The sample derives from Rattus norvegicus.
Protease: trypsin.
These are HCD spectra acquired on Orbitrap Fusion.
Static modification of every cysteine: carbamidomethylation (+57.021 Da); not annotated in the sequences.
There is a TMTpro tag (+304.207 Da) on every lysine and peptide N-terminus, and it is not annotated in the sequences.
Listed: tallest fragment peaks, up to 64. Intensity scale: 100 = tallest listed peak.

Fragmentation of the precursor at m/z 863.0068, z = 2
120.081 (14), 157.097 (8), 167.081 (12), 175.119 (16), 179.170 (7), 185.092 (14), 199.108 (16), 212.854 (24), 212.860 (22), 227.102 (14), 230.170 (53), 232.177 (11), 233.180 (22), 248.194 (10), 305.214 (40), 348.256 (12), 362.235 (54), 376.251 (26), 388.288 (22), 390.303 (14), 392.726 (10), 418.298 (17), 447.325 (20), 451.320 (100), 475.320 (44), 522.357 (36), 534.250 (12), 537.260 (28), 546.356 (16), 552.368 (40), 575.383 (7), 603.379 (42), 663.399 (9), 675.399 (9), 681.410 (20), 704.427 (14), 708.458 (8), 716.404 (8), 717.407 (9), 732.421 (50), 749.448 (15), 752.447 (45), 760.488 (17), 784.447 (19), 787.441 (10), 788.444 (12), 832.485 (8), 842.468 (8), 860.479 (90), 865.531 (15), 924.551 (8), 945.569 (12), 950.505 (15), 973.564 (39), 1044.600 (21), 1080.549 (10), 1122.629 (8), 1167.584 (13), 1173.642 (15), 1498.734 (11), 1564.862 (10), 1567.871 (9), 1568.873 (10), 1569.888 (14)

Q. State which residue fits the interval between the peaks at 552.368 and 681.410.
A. They sit 129.042 apart, and that matches glutamate (E) (residue mass 129.043).

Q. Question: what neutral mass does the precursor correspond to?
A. Result 1723.999 Da; calc: (m/z − 1.00728) × 2.

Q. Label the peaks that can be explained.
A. 451.32 y_1 +K, 552.37 y_2 +T, 681.41 y_3 +E, 752.45 y_4 +A, 865.53 y_5 +I, 1122.63 y_7 +EQ, 362.24 b_1 +G, 475.32 b_2 +L, 603.38 b_3 +Q, 732.42 b_4 +E, 860.48 b_5 +Q, 973.56 b_6 +I, 1044.60 b_7 +A, 1173.64 b_8 +E, 663.40 y_3-H2O, 842.47 b_5-H2O, 447.33 a_2, 575.38 a_3, 704.43 a_4, 832.49 a_5, 945.57 a_6, 305.21 cleaved tag

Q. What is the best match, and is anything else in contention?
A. GLQEQIAETK, 0.99

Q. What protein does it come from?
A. GRIP and coiled-coil domain-containing protein 1 (Gcc1, A6IEA5), residues 217 to 226.

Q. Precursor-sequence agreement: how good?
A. By calculation the m/z is 863.0055, which means an error of +1.4 ppm.